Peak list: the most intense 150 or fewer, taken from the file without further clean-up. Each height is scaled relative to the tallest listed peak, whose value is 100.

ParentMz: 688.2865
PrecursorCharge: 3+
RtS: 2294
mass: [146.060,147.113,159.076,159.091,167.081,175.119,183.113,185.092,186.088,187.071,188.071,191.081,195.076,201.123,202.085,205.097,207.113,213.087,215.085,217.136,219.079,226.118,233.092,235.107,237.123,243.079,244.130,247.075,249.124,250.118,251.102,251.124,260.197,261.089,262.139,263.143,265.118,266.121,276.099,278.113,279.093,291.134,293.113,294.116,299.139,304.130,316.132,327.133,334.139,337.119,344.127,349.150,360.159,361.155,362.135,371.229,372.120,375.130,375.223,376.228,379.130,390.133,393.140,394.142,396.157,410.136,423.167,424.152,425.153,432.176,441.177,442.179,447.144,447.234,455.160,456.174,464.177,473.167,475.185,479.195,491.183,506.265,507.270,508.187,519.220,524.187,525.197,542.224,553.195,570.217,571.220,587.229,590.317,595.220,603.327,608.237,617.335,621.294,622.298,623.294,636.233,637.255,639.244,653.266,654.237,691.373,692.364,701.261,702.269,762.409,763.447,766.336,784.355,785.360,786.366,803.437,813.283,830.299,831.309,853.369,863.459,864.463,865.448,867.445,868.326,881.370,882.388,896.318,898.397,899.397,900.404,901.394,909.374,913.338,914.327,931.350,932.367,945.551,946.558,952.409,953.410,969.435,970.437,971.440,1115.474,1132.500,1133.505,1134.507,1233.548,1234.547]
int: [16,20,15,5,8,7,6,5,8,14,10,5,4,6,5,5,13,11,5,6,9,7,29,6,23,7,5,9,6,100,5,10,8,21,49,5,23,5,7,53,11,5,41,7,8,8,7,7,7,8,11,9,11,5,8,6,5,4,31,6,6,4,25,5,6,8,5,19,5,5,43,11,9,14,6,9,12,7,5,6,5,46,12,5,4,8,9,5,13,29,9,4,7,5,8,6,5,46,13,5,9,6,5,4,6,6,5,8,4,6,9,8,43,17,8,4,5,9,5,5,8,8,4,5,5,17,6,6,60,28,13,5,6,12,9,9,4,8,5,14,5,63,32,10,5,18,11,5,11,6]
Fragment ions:
147.113  y1+ +K
262.139  y2+ +D
375.223  y3+ +L
506.265  y4+ +M
621.294  y5+ +D
784.355  y6+ +Y
898.397  y7+ +N
969.435  y8+ +A
1132.500  y9+ +Y
1233.548  y10+ +T
278.113  b2+ +NY
441.177  b3+ +Y
570.217  b4+ +E
701.261  b5+ +M
830.299  b6+ +E
931.350  b7+ +T
244.130  y2-H2O+
881.370  y7-NH3+
952.409  y8-NH3+
1115.474  y9-NH3+
261.089  b2-NH3+
423.167  b3-H2O+
424.152  b3-NH3+
553.195  b4-NH3+
813.283  b6-NH3+
913.338  b7-H2O+
914.327  b7-NH3+
250.118  a2+
542.224  a4+
186.088  AN internal
207.113  YA-CO internal
219.079  DM-CO internal
235.107  YA internal
237.123  TY-CO internal
247.075  DM internal
265.118  TY internal
293.113  YE internal
299.139  YY-CO internal
327.133  YY internal
344.127  MET-H2O internal
349.150  YAN internal
360.159  DML internal
362.135  MET internal
372.120  EME-H2O internal
390.133  EME internal
393.140  NYD internal
410.136  YDM internal
456.174  YYE internal
464.177  ANYD internal
475.185  DMLD internal
491.183  EMET internal
251.124  a2+ isotope
263.143  y2+ isotope
266.121  TY internal isotope
294.116  YE internal isotope
376.228  y3+ isotope
394.142  NYD internal isotope
425.153  b3-NH3+ isotope
442.179  b3+ isotope
507.270  y4+ isotope
571.220  b4+ isotope
622.298  y5+ isotope
702.269  b5+ isotope
785.360  y6+ isotope
786.366  y6+ 2nd isotope
831.309  b6+ isotope
899.397  y7+ isotope
900.404  y7+ 2nd isotope
953.410  y8-NH3+ isotope
970.437  y8+ isotope
971.440  y8+ 2nd isotope
1133.505  y9+ isotope
1134.507  y9+ 2nd isotope
1234.547  y10+ isotope
Peptide: NYYEMETYANYDMLDK (99%)
Modified residues: none
Formula: C91H127N19O32S2
Theoretical neutral mass: 2061.8336 Da
Precursor error: +2.0 ppm
Share of listed intensity explained: 70%
Bond coverage: 14 of 15

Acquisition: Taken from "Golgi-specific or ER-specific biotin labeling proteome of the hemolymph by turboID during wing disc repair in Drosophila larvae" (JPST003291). The material is from Drosophila melanogaster. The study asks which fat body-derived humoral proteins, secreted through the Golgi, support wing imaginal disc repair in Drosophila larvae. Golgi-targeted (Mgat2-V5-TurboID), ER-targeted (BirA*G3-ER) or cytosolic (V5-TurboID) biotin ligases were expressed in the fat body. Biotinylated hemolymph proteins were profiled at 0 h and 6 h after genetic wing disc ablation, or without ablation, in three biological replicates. Experimental condition: material: larval hemolymph; genotype: fat body Mgat2-V5-TurboID (Golgi-targeted); treatment: wing disc ablation. Protease: trypsin. The measurements used Q Exactive as the mass spectrometer and HCD for fragmentation.